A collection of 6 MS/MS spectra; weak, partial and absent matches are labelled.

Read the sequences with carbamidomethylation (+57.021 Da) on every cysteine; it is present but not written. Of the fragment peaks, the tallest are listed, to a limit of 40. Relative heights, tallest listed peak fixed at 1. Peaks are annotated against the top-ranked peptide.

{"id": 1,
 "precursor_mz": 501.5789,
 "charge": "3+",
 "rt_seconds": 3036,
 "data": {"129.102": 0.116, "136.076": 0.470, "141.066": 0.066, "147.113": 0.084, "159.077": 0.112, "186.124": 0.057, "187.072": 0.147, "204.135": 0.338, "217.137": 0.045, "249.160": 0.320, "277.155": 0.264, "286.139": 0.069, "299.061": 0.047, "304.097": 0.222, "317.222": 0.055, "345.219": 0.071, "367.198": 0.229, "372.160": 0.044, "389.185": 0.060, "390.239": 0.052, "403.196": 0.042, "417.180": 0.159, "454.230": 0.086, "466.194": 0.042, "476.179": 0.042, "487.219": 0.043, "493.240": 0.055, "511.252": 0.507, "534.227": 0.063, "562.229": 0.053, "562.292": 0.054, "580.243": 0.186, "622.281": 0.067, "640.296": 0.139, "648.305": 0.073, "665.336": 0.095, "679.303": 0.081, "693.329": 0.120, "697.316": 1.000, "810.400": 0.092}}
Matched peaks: y1 = 147.11, y2 = 204.14, y3 = 367.20, y4 = 454.23, y5 = 511.25, y6 = 640.30, y7 = 697.32, y8 = 810.40, b2 = 277.16, b5 = 580.24, b6 = 693.33, y1-H2O = 129.10, y2-H2O = 186.12, y5-H2O = 493.24, y6-H2O = 622.28, y7-H2O = 679.30, b5-H2O = 562.23, a2 = 249.16, a6 = 665.34, GE-CO internal = 159.08, GE internal = 187.07, GDL internal = 286.14, MGD internal = 304.10, LMGD internal = 417.18, imm Y = 136.08
Rank 1: YLMGDLLGEGSYGK
Confidence in the match: 99%
Molecular formula: C67H103N15O22S; Precursor mass error: +1.7 ppm; Protein's organism: Homo sapiens; Neutral mass: 1501.715 Da; Residues the ladder does not order: Y1-L2, M3-D5

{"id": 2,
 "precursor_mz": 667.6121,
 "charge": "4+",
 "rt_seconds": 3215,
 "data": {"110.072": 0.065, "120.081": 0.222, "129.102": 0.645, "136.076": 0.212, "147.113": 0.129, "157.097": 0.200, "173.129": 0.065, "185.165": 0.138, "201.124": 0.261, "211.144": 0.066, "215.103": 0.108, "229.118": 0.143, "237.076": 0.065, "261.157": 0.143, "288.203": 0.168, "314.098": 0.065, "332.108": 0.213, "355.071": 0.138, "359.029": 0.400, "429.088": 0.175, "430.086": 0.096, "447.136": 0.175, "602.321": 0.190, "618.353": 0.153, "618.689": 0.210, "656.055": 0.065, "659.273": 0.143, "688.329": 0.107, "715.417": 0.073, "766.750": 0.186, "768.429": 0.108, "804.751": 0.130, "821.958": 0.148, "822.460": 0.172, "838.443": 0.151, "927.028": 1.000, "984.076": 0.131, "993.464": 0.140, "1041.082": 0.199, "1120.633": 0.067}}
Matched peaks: y2 = 288.20, y14(2+) = 821.96, y16(2+) = 927.03, y16(3+) = 618.35, y17(3+) = 656.06, y18(2+) = 1041.08, y21(3+) = 804.75, b2 = 157.10, a2 = 129.10, DSE-H2O internal = 314.10, DSE internal = 332.11, DSED internal = 447.14, y16(3+) isotope = 618.69, y14(2+) isotope = 822.46
Rank 1: GVVDSEDIPLN(+0.98)LSRELLQESALIR
Confidence in the match: 60%
Other possibilities: GVVDSEDIPLNLSRELLQ(+0.98)ESALIR 30%
These differ only in where the modification sits.
Protein's organism: Homo sapiens; Neutral mass: 2666.419 Da

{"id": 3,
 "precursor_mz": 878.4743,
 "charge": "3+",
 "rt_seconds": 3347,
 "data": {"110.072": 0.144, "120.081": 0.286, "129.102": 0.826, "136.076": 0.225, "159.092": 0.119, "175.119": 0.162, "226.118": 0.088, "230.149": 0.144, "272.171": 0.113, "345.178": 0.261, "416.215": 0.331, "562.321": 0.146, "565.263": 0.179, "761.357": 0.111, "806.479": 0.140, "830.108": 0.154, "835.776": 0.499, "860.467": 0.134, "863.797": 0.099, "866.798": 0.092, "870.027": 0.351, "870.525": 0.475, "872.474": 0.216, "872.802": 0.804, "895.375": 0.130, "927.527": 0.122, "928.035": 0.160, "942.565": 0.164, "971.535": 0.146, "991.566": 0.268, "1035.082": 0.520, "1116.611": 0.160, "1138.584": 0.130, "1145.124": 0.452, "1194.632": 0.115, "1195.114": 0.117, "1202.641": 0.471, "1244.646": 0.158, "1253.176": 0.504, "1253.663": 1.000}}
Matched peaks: y8 = 942.57, y15(2+) = 870.03, y16(2+) = 927.53, y18(2+) = 991.57, y19(2+) = 1035.08, y20(2+) = 1116.61, y21(2+) = 1145.12, y22(2+) = 1202.64, y23(2+) = 1253.18, y23(3+) = 835.78, b2 = 230.15, b3 = 345.18, b5 = 565.26, b9 = 895.38, y1-H2O = 129.10, y23-NH3(2+) = 1244.65, parent-H2O(3+) = 872.47, parent-NH3(3+) = 872.80, QP internal = 226.12, imm Y = 136.08, y15(2+) isotope = 870.53, y16(2+) isotope = 928.04
Rank 1: KTDGYSGADISIIVRDALMQPVRK
Confidence in the match: 90%
Molecular formula: C114H193N33O36S; Precursor mass error: +0.2 ppm; Protein's organism: Homo sapiens; Neutral mass: 2632.401 Da; Residues the ladder does not order: G7-A8, I10-D16, A17-K24

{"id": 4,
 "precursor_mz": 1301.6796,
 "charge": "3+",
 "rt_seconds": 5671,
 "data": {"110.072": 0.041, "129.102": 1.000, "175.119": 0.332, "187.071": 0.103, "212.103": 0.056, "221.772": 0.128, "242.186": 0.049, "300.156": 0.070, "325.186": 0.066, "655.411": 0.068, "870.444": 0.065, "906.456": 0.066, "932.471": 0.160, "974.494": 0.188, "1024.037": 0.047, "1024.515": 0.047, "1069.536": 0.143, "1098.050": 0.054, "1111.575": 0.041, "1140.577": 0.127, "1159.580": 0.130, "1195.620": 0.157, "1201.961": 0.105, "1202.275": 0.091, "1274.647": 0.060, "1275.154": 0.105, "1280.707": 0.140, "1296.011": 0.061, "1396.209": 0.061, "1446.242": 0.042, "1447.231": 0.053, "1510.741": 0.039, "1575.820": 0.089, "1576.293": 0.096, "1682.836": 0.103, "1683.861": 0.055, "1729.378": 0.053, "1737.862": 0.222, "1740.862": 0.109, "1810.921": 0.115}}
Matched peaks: y1 = 175.12, y9 = 932.47, y10 = 1069.54, y11 = 1140.58, y16 = 1682.84, y17(2+) = 870.44, y18 = 1810.92, y19(2+) = 974.49, y20(2+) = 1024.04, y23(2+) = 1195.62, y25(2+) = 1274.65, y28(2+) = 1446.24, y33(2+) = 1737.86, b2 = 187.07, b3 = 300.16, y33-NH3(2+) = 1729.38, PN internal = 212.10, IK internal = 242.19, PNL internal = 325.19, imm H = 110.07, y25(2+) isotope = 1275.15
Rank 1: DAIKPNLMQTLEGTPVFVHAGPFANIAHGNSSIIADR isolated at M+1
Confidence in the match: 90%
Molecular formula: C173H273N49O52S; Protein's organism: Homo sapiens; Neutral mass: 3902.017 Da (M+1 peak); Residues the ladder does not order: D1-A2, P5-Q9, T10-E12, G13-T14, P15-F17, P22-I26, G29-D36

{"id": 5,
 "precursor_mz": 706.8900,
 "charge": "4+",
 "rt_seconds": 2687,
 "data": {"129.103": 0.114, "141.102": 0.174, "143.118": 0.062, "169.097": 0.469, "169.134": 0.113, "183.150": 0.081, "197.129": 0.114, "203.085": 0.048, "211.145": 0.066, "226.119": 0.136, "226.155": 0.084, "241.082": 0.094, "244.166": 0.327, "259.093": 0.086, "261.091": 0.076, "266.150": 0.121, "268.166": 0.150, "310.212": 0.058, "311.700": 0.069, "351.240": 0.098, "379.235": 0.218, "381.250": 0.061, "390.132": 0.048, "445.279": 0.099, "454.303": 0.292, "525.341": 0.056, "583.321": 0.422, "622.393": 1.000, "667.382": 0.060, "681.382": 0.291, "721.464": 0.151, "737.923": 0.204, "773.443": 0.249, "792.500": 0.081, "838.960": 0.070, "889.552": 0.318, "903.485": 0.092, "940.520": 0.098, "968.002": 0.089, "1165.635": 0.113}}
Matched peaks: y2 = 244.17, y4 = 454.30, y5 = 525.34, y6 = 622.39, y6(2+) = 311.70, y7 = 721.46, y8 = 792.50, y9 = 889.55, y9(2+) = 445.28, b9 = 940.52, b11 = 1165.64, b11(2+) = 583.32, b13(2+) = 681.38, b14(2+) = 737.92, b15(2+) = 773.44, b16(2+) = 838.96, b17(2+) = 903.49, b18(2+) = 968.00, y1-H2O = 129.10, y2-H2O = 226.16, a2 = 143.12, AP-CO internal = 141.10, AP internal = 169.10, PV-CO internal = 169.13, PL-CO internal = 183.15, PV internal = 197.13, AM internal = 203.09, PL internal = 211.15, PQ internal = 226.12, EE-H2O internal = 241.08, EE internal = 259.09, ME internal = 261.09, PAP internal = 266.15, PAV internal = 268.17, PVI internal = 310.21, PAPL internal = 379.24, PVIA internal = 381.25, MEE internal = 390.13
Rank 1: AVTKRSPEAPQPVIAMEEPAVPAPLPK isolated at M+1
Confidence in the match: 90%
Molecular formula: C127H211N33O37S; Protein's organism: Homo sapiens; Neutral mass: 2823.531 Da (M+1 peak); Residues the ladder does not order: A1-A9, P10-Q11, P12-V13, P24-L25, P26-K27

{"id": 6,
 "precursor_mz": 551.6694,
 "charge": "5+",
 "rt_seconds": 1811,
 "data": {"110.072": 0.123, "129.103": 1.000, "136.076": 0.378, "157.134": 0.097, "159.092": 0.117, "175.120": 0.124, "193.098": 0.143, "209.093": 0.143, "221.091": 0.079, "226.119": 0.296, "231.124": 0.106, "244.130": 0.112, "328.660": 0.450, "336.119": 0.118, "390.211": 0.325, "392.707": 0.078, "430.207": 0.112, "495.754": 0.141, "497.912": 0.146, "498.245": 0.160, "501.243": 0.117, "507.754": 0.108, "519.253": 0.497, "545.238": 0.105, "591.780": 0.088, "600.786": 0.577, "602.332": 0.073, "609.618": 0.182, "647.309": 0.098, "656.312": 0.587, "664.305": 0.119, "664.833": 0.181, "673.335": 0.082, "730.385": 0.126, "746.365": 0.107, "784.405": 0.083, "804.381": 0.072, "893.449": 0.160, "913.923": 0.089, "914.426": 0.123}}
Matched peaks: y1 = 175.12, y3 = 390.21, y4 = 519.25, y5 = 656.31, y5(2+) = 328.66, y6 = 784.41, y6(2+) = 392.71, y8(2+) = 507.75, y10(2+) = 600.79, y11(2+) = 664.83, y12(2+) = 746.37, y12(3+) = 497.91, y15(2+) = 913.92, y15(3+) = 609.62, y16(3+) = 647.31, b2 = 244.13, b3 = 430.21, b4 = 545.24, b5 = 673.34, y4-H2O = 501.24, y10-H2O(2+) = 591.78, b2-H2O = 226.12, GY-CO internal = 193.10, GY internal = 221.09, GYD internal = 336.12, imm H = 110.07, imm Y = 136.08, imm W = 159.09, y12(3+) isotope = 498.25, y15(2+) isotope = 914.43
Rank 1: DKWDKAALGYDYKGETEKHESQR
Confidence in the match: 99%
Molecular formula: C120H180N34O41; Precursor mass error: +2.2 ppm; Protein's organism: Homo sapiens; Neutral mass: 2753.311 Da; Residues the ladder does not order: D1-K2, G9-D11, G14-E15, T16-E17, S21-Q22

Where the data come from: Sampled organism(s): Homo sapiens. The protease used was trypsin. Fragmentation by HCD.